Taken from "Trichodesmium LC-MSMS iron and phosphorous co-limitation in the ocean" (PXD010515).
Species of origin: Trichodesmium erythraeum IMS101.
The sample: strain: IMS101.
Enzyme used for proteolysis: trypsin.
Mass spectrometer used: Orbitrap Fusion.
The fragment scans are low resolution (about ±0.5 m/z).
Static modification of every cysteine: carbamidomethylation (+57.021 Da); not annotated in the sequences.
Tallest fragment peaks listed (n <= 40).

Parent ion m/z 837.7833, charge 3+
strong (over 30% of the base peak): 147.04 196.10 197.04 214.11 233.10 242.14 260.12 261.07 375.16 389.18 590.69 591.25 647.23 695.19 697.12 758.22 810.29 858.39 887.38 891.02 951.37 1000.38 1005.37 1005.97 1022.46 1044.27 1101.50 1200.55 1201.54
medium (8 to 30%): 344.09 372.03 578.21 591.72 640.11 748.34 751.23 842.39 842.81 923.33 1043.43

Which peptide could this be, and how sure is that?
QLFITEAEEHLVTLENGLVDLK, probability 0.99

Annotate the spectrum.
y(1) = 147.04 | a(2) = 214.11 | b(2) or y(2)-18 = 242.14 | y(2) = 260.12 | b(3)-17 = 372.03 | y(3) = 375.16 | b(3) = 389.18 | b(13)-17^2 = 748.34 | y(7) = 758.22 | y(8) = 887.38 | y(9) = 1000.38 | y(18)^2 = 1005.37 | b(9)-18 = 1043.43 | y(10) = 1101.50 | y(11) = 1200.55 | y(11) isotope = 1201.54

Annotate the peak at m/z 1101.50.
The peak at m/z 1101.50 is the ion y(10), which here means the last 10 residues (TLENGLVDLK), charge 1+.

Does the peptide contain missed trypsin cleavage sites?
None present.

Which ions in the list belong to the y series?
y1, y2, y3, y7, y8, y9, y10, y11 and y18.

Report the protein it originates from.
Putative CheA signal transduction histidine kinases (Tery_2347, Q112K7), residues 11 to 32.